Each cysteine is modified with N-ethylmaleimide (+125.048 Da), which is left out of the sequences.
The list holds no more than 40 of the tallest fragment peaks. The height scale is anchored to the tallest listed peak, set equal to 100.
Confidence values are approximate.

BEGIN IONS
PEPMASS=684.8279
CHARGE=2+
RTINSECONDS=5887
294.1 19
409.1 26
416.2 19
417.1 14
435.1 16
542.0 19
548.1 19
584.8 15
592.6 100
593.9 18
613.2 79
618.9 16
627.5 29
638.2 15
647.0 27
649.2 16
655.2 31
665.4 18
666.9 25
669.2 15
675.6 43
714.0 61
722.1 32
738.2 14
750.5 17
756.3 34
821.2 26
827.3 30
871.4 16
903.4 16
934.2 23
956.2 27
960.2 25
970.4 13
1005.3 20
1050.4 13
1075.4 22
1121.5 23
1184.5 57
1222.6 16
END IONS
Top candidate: ALCEITGFDFK, high
Modified residues: only the fixed ones | Elemental formula: C63H93N13O19S | Calculated monoisotopic mass: 1367.6431 Da | Share of listed intensity explained: 58% | Backbone bonds with an ion: 9 of 10
Peak annotations: y2 at 294.1 | y3 at 409.1 | b4 at 542.0 | y9(2+) at 592.6 | y5 at 613.2 | y10(2+) at 649.2 | b5 at 655.2 | precursor-H2O(2+) at 675.6 | y6 at 714.0 | b6-H2O at 738.2 | b6 at 756.3 | y7 at 827.3 | y8 at 956.2 | b8 at 960.2 | b9 at 1075.4 | y9 at 1184.5 | b10 at 1222.6

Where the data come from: enzyme=trypsin. MS instrument: Orbitrap Fusion Lumos | fragmentation: CID. Fragment m/z values are accurate only to about 0.5.